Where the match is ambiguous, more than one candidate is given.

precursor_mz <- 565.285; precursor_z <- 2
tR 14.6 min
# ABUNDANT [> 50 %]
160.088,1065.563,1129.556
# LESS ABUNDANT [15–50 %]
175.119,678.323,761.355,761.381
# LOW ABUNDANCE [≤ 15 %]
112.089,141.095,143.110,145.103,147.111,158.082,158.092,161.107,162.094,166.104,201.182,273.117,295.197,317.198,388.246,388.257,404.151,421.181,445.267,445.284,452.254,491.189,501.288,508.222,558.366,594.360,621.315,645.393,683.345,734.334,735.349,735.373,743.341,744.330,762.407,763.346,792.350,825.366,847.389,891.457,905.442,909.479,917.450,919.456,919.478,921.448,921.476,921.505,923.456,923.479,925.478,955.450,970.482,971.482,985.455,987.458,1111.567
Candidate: (itraq8)-M(ox)GLSMDR
Reliability: secure, 99%
Chemical formula: C38[13C]7H80N13[15N]O15S2
Intensity explained: 32%
Bonds covered: 5 of 6
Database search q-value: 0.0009
Stretches of unproven order: M5-D6
Identified fragments:
| m/z | ion |
|---|---|
| 175.119 | y1 |
| 421.181 | y3 |
| 508.222 | y4 |
| 621.315 | y5 |
| 678.323 | y6 |
| 452.254 | b1 |
| 955.450 | b6 |
| 158.092 | y1-NH3 |
| 273.117 | y2-NH3 |
| 491.189 | y4-NH3 |
| 445.267 | b2-CH4SO |
| 891.457 | b6-CH4SO |
| 594.360 | a3 |
| 1129.556 | prec |

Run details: Sample organism: Mus musculus. Conditions of this sample: material: cultured fibroblast cells; time: 24 h treatment; medium: DMEM with 10% fetal bovine serum; mixed in run: normal NIH-3T3 and Ras-transformed NIH-3T3 cells treated with vehicle (DMSO), geldanamycin, PU-H71 or pochoxime A. The enzyme used for digestion was trypsin. The mass spectrometer used for acquisition was TripleTOF 5600.